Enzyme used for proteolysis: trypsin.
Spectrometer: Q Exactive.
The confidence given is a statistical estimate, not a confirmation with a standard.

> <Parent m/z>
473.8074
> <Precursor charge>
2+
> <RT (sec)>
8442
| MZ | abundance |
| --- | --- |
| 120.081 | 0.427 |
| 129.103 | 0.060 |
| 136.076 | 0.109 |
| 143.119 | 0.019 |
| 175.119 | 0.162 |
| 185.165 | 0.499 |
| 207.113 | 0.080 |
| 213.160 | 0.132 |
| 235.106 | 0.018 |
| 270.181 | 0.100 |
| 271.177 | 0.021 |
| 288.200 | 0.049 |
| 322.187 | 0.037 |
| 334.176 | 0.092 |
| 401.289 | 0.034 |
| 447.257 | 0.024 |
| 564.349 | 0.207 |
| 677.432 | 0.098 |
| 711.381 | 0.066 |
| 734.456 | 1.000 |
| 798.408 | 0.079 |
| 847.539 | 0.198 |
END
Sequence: VLGLYLIR
Confidence: 70%
Could also be: VLGLYIIR - 25%
The sequence fits with Ile and with Leu.
Precursor neutral mass: 945.600 Da
Peak identities, taking the likeliest candidate:
y(6)	734.46
a(2)	185.17
y(4)	564.35
y(7)	847.54
y(1)	175.12
b(2)	213.16
Y immonium	136.08
b(3)	270.18
y(5)	677.43
int GLY	334.18
y(2)	288.20
y(3)	401.29
int LGLY	447.26
y(2)-NH3	271.18